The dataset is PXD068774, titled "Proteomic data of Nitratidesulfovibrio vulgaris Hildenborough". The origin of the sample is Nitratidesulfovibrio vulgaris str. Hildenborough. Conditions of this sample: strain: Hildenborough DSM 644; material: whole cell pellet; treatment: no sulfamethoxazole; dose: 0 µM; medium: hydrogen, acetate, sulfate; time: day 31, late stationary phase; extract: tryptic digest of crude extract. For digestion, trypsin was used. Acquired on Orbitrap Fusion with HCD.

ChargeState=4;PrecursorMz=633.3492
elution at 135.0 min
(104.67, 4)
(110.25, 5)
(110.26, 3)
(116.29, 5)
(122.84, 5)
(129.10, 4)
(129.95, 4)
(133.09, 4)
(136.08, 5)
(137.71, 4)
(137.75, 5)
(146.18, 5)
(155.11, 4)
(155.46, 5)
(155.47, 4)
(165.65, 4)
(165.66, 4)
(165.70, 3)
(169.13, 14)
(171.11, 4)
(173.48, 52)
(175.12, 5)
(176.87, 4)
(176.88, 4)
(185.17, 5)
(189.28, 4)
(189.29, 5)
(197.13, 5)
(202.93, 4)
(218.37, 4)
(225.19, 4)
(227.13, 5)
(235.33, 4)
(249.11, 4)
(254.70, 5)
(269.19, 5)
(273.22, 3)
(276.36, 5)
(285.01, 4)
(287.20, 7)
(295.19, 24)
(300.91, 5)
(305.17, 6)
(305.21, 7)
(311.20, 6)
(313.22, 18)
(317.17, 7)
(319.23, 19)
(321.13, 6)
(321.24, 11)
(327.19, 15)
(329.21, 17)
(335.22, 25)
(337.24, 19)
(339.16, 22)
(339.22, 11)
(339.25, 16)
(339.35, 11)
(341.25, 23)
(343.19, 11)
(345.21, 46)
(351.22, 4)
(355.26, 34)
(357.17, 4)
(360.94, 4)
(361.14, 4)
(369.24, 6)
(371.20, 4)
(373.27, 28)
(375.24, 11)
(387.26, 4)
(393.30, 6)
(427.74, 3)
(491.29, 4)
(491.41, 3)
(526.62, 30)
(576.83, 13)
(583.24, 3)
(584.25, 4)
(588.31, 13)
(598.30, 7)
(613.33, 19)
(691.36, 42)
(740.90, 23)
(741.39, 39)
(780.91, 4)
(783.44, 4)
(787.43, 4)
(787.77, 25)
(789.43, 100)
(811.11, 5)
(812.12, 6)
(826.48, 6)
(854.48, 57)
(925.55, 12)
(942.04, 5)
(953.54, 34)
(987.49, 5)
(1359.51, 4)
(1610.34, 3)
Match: VAGDRLEIVPVDNPLAARPGDTVR
Probability correct: 0.90
Mods: none; Calculated mass: 2529.3663 Da; Precursor error: +0.5 ppm; Intensity explained: 35%; Source protein: Conserved domain protein (DVU_0949, Q72DI0); Location: 150-173; Organism: Nitratidesulfovibrio vulgaris; Precursor neutral mass: 2529.368 Da; Order not shown by the fragments: G3-E7, D12-N13, P14-D21, T22-V23
Assignments:
| m/z | ion |
|---|---|
| 175.12 | y1 +R |
| 375.24 | y3 +TV |
| 576.83 | y11^2 |
| 691.36 | y13^2 +DN |
| 740.90 | y14^2 +V |
| 789.43 | y15^2 +P |
| 526.62 | y15^3 |
| 787.43 | y22^3 |
| 811.11 | y23^3 +A |
| 171.11 | b2 +VA |
| 741.39 | b7 |
| 371.20 | b7^2 |
| 854.48 | b8 +I |
| 427.74 | b8^2 |
| 953.54 | b9 +V |
| 780.91 | y15-17^2 |
| 826.48 | a8 |
| 925.55 | a9 |